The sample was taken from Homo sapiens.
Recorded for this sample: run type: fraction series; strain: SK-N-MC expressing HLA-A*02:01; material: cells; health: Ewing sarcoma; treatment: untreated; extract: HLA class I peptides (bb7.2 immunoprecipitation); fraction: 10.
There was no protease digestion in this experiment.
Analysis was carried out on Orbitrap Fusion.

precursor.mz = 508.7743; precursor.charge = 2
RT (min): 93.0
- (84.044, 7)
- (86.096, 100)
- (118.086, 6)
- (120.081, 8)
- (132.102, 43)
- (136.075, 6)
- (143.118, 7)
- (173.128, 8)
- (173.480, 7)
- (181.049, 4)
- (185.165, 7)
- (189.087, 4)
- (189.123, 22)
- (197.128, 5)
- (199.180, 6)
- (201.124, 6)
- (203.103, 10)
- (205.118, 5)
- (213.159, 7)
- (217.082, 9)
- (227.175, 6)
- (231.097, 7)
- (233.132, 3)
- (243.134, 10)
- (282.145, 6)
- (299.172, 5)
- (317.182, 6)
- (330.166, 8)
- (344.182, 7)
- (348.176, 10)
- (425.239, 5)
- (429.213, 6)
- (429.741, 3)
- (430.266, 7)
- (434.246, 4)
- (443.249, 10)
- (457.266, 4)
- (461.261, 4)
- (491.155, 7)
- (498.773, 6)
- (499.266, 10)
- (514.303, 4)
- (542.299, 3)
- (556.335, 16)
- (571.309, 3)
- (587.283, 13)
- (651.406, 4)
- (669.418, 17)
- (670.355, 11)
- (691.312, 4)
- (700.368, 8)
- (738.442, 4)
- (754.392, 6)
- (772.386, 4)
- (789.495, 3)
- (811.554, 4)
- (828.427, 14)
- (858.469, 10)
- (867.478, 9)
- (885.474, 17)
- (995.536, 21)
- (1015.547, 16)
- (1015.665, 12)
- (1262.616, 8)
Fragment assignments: 132.102 = y1 | 189.123 = y2 | 317.182 = y3 | 430.266 = y4 | 858.469 = y8 | 587.283 = b6 | 700.368 = b7 | 828.427 = b8 | 299.172 = y3-H2O | 282.145 = int(SPP) | 429.213 = int(PPSF) | 542.299 = int(PPSFL) | 670.355 = int(PPSFLQ) | 84.044 = imm(Q-NH3) | 86.096 = imm(L/I) | 120.081 = imm(F)
Call: ASPPSFLQGL
Conf.: 0.99
Modifications: none; Theoretical neutral mass: 1015.5338 Da; Backbone bonds with an ion: 5 of 9; Source protein: Zinc finger protein 703 (ZNF703, Q9H7S9); Location: 366-375; Species: Homo sapiens; Stretches of unproven order: A1-S2, P3-F6